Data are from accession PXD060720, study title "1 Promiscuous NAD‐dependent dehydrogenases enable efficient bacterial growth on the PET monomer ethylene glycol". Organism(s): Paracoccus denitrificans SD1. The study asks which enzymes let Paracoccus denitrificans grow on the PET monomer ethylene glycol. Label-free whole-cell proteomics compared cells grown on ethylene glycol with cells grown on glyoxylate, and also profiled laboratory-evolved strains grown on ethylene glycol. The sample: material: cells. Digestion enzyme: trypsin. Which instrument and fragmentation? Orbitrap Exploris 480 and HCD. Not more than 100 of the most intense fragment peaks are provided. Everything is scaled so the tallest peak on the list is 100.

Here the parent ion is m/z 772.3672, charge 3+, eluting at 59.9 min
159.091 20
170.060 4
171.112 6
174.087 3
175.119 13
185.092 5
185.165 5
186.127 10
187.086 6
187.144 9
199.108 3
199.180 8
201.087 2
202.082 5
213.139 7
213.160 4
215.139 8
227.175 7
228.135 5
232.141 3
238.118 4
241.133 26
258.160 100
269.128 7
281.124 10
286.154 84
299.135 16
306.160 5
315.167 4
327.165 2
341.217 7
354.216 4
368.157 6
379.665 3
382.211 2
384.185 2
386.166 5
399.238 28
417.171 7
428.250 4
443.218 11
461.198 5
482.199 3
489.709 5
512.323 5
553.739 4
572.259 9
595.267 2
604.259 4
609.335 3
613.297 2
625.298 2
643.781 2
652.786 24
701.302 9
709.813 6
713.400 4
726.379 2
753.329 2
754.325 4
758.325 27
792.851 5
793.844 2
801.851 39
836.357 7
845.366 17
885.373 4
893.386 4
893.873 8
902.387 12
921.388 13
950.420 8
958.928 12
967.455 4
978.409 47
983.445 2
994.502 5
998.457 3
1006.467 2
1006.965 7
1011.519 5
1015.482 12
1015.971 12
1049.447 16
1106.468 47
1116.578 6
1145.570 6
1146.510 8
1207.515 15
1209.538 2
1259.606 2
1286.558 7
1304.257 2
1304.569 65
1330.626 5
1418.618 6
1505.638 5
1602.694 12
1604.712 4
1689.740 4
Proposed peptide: WVILNSPSNPTGAGYGEEHMR
Probability: 0.99
Modifications: none
Elemental formula: C101H151N29O32S
Matched intensity: 83%
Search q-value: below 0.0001
Protein match: Aminotransferase (Pden_0938, A1B0K5)
Precursor neutral mass: 2314.080 Da
Assigned peaks:
immonium W: 159.091
int(PT-CO): 171.112
int(NS-CO): 174.087
y1: 175.119
int(SP): 185.092
int(VI-CO): 185.165
int(PT): 199.108
int(IL-CO): 199.180
int(NS): 202.082
int(VI): 213.160
int(IL): 227.175
int(LN): 228.135
a2: 258.160
int(NSP-H2O): 281.124
b2: 286.154
int(NSP): 299.135
y2: 306.160
int(LNS): 315.167
int(PTGA): 327.165
int(ILN): 341.217
y6^2+: 379.665
int(PTGAG): 384.185
int(NSPS): 386.166
b3: 399.238
int(ILNS): 428.250
y3: 443.218
y7^2+: 461.198
y8^2+: 489.709
b4: 512.323
y10^2+: 553.739
y4: 572.259
y11^2+: 604.259
b5-NH3: 609.335
y12-H2O^2+: 643.781
y12^2+: 652.786
y5: 701.302
y13^2+: 709.813
b6: 713.400
y14^2+: 753.329
y6: 758.325
y15-H2O^2+: 792.851
y15^2+: 801.851
y16-H2O^2+: 836.357
y16^2+: 845.366
y17-H2O^2+: 893.386
y17-NH3^2+: 893.873
y17^2+: 902.387
y7: 921.388
y18-NH3^2+: 950.420
y18^2+: 958.928
y8: 978.409
b9-NH3: 994.502
y19-H2O^2+: 1006.467
y19-NH3^2+: 1006.965
b9: 1011.519
y19^2+: 1015.482
y9: 1049.447
y10: 1106.468
y11: 1207.515
y12-H2O: 1286.558
y12: 1304.569
y13: 1418.618
y14: 1505.638
y15: 1602.694
y16: 1689.740